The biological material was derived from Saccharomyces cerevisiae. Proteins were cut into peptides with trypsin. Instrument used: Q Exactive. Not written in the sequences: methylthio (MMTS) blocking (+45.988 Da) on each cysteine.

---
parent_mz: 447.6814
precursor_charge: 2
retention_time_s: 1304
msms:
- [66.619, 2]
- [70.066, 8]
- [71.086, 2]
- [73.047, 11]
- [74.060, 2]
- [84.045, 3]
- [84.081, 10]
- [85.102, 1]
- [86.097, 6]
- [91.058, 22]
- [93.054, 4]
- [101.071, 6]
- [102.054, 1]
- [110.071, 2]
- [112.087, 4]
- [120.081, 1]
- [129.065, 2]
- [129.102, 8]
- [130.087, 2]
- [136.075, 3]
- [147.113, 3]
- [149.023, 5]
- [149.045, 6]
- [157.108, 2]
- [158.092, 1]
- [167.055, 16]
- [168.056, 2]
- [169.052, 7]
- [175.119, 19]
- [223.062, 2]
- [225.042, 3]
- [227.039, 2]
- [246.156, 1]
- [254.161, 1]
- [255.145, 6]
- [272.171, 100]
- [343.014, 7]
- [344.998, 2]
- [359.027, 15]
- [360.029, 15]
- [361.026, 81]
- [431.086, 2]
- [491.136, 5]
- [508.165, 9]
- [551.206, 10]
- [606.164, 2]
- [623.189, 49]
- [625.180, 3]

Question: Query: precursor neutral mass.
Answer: 893.348 Da = 2 × (m/z − 1.00728).

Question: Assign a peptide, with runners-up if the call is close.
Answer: RCSDDPR - high

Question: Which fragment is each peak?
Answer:
y1 175.119
y2 272.171
b4 508.165
b5 623.189
y1-H2O 157.108
y1-NH3 158.092
y2-H2O 254.161
y2-NH3 255.145
b4-NH3 491.136
b5-NH3 606.164
imm P 70.066
imm R-NH3 112.087

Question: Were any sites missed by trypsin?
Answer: 1, C-terminal to R1.

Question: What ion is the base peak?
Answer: m/z 272.171, ion y2, the last 2 residues (PR), charge 1+.

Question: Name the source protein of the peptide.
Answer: Asparagine--tRNA ligase, cytoplasmic (DED81, P38707), residues 457 to 463.

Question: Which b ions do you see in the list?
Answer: b4 and b5.